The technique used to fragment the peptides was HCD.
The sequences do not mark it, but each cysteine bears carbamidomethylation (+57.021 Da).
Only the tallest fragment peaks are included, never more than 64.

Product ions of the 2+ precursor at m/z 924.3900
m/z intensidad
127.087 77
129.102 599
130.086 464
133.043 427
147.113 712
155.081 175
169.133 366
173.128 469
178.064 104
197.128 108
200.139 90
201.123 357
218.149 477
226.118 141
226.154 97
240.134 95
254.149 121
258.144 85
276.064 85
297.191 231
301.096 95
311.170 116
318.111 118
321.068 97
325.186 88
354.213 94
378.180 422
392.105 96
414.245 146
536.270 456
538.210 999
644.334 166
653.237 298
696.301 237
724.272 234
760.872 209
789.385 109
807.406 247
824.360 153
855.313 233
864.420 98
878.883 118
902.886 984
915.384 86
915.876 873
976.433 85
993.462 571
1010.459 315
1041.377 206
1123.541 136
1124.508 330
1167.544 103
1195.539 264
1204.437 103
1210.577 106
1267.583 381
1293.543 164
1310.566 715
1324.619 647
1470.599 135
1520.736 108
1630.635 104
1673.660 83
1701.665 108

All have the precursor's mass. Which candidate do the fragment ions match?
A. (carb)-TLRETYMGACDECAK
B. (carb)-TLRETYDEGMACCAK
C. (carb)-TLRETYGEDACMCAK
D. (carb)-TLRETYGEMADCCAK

(carb)-TLRETYGEMADCCAK, choice D.

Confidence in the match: 99%
Assignments:
129.102 → y1-18
130.086 → y1-17
133.043 → imm. C(cam)
147.113 → y1
200.139 → y2-18
201.123 → y2-17
218.149 → y2
240.134 → b2-18
258.144 → b2
276.064 → DC internal
318.111 → GEM internal
321.068 → CC internal
378.180 → y3
392.105 → CCA internal
414.245 → b3
538.210 → y4
644.334 → b5
653.237 → y5
724.272 → y6
789.385 → b6-18
807.406 → b6
855.313 → y7
864.420 → b7
915.384 → precursor-18^2
915.876 → precursor-17^2
976.433 → b8-17
993.462 → b8
1041.377 → y9
1124.508 → b9
1167.544 → a10
1195.539 → b10
1204.437 → y10
1293.543 → b11-17
1310.566 → b11
1470.599 → b12
1630.635 → b13
1673.660 → a14
1701.665 → b14
Likely also present: TVAGPVGGSLSVQCPYEK/2 at m/z 924.96, with y4 536.270, y5 696.301, y6 824.360, y8 1010.459, y9 1123.541, y10 1210.577, y12 1324.619, y14 1520.736